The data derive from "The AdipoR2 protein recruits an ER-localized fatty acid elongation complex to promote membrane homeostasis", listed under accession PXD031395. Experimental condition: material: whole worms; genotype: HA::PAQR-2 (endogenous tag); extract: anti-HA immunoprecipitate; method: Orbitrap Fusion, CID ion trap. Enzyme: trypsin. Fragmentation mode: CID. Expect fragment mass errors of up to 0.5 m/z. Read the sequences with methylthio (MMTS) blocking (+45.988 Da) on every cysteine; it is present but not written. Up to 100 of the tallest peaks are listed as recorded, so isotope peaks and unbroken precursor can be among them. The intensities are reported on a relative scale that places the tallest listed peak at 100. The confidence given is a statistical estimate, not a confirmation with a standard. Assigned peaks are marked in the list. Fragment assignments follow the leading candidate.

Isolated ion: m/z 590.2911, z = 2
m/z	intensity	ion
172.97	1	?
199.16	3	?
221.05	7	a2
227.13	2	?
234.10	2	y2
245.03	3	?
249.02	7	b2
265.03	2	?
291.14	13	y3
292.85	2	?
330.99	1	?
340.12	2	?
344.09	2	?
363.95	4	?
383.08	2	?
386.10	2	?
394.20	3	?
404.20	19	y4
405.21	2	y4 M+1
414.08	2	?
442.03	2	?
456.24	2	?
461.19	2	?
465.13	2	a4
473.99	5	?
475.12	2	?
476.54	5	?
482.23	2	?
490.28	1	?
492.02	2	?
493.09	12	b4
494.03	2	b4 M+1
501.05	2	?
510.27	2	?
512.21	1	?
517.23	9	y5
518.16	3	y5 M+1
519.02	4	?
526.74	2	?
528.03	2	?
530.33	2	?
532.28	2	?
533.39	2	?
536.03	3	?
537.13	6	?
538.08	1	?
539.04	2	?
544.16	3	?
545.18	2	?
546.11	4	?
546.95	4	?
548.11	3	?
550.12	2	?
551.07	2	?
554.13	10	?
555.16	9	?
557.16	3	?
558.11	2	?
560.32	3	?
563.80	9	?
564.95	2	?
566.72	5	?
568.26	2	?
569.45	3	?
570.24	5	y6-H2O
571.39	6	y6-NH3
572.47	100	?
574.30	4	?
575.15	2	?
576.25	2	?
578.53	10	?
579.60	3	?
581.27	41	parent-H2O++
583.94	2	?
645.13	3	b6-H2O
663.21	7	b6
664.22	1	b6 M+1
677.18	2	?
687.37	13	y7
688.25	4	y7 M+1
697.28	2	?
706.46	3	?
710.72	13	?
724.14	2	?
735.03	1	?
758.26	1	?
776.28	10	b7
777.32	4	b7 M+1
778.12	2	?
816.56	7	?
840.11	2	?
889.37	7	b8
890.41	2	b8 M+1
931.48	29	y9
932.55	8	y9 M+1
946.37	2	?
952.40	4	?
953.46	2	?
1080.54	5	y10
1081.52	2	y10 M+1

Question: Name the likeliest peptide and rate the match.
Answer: VCDEVAIIGSK
Certainty: 99%

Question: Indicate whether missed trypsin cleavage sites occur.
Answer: No missed sites.

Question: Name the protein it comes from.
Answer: Small ribosomal subunit protein eS17 (rps-17, O01692, Caenorhabditis elegans), residues 34 to 44.

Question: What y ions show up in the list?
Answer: y2, y3, y4, y5, y7, y9 and y10.

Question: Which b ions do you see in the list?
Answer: b2, b4, b6, b7 and b8.